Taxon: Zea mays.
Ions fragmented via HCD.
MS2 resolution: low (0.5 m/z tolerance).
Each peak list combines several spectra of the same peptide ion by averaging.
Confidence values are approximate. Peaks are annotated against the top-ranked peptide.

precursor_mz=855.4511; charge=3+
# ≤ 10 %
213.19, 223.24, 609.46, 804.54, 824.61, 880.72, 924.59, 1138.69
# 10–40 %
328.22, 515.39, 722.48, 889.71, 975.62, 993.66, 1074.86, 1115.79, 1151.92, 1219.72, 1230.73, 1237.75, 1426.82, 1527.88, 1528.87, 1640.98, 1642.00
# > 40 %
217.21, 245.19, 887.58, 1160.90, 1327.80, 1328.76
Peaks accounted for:
515.39: y4
887.58: y8
1115.79: y10 +DL
1230.73: y11 +D
1327.80: y12 +P
1426.82: y13 +V
1527.88: y14 +T
1640.98: y15 +L
889.71: y16^2 +H
1074.86: y20^2
1160.90: y22^2 +AT
245.19: b2 +IM
924.59: b9
1138.69: b11 +LT
1237.75: b12 +V
880.72: y16-H2O^2
1151.92: y22-H2O^2
1219.72: b12-H2O
217.21: a2
1328.76: y12 isotope
1528.87: y14 isotope
1642.00: y15 isotope
Possible peptides:
1. IMATN(+0.98)GVVHLTVPDDLEGVSNILR	good
Elemental formula: C111H186N30O37S
Calculated mass: 2563.3316 Da
Share of listed intensity explained: 86%
Bond coverage: 11 of 23
Order taken from the database: I1-M2, A3-T4, N5-V8, D15-L16, E17-S20, N21-R24